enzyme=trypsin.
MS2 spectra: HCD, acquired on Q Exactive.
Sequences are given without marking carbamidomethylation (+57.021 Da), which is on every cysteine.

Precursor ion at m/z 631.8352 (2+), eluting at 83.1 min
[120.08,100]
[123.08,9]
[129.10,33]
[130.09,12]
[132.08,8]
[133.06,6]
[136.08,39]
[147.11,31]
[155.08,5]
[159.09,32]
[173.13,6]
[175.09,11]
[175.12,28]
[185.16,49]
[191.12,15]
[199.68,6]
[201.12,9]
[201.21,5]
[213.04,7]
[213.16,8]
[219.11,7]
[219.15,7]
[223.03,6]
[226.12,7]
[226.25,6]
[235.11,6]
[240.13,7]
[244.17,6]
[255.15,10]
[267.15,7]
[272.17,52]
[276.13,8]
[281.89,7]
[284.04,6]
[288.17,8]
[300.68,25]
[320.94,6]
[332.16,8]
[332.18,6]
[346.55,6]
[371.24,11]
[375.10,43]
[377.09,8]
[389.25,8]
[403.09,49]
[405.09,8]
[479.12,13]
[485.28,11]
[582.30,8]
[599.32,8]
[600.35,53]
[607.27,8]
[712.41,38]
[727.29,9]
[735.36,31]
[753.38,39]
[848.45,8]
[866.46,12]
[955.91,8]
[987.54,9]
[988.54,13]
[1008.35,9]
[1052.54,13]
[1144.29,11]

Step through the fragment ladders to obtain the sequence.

Precursor neutral mass is 1261.656 Da (m/z 631.8352, charge state 2+).

Stepping through the y ions from the C-terminus, beginning from water plus a proton (19.018):
y1 175.12: +156.10 = R
y2 272.17: +97.05 = P
y3 371.24: +99.07 = V
y4 485.28: +114.04 = N
y5 599.32: +114.04 = N
y6 712.41: +113.09 = L/I
y8 987.54: +275.13 = a gap (could be F + Q, or K + M(+15.99), in either order)
Final y -> MH+: 275.12 = a gap (could be F + Q, or K + M(+15.99), in either order)

Together the steps give (275.12 Da)(275.13 Da)LNNVPR, with each open stretch written as its mass. L is written for L/I.

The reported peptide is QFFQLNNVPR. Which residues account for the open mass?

- QF: calculated 275.127, observed 275.12
- FQ: calculated 275.127, observed 275.13
The whole peptide comes to 1261.657 Da, against 1261.656 measured.

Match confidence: very high, 99%
Ions assigned:
- 120.08: immonium F
- 175.12: y1
- 255.15: y2-NH3
- 272.17: y2
- 276.13: b2
- 371.24: y3
- 485.28: y4
- 582.30: y5-NH3
- 599.32: y5
- 712.41: y6
- 987.54: y8